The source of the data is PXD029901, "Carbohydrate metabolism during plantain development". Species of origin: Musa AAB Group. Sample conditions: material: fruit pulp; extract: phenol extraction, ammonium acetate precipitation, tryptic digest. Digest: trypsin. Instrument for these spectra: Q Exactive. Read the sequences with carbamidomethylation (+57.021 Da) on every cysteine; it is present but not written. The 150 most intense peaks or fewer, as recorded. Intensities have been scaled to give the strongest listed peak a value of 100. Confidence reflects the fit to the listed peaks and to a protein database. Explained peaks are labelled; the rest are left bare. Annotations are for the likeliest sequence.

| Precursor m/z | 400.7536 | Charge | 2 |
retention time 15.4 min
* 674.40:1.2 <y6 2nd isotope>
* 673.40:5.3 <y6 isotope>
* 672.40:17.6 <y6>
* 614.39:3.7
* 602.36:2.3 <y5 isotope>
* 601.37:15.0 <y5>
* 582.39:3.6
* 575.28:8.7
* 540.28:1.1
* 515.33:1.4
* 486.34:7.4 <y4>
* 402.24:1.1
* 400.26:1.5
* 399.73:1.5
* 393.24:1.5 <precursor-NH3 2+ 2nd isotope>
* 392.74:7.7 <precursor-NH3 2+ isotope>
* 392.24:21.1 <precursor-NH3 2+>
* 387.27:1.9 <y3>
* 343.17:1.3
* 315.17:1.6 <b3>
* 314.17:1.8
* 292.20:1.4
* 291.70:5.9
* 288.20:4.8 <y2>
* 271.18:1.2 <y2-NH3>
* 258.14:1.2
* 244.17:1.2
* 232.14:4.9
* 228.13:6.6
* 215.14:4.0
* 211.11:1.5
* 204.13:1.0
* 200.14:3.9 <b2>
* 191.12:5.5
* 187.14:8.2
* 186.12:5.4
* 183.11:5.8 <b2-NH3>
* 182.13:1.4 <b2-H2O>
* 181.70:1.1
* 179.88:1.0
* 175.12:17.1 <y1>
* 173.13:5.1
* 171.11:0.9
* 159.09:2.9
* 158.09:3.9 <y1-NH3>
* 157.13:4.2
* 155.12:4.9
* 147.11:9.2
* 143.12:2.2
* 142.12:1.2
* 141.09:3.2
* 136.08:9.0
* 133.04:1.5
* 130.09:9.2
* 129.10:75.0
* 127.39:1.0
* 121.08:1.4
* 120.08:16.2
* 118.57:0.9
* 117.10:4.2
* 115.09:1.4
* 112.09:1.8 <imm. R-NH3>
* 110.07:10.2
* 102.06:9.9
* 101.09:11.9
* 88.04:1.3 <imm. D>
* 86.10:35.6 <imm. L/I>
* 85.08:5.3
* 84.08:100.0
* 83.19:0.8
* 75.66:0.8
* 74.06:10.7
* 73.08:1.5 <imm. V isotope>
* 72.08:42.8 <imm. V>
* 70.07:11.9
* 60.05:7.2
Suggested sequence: KADVVLR [secure, 99%]
Modified residues: none
Calculated monoisotopic mass: 799.4916 Da
Precursor mass error: +1.3 ppm
Matched intensity: 34%
Bond coverage: 6 of 6
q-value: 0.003
Stretches of unproven order: none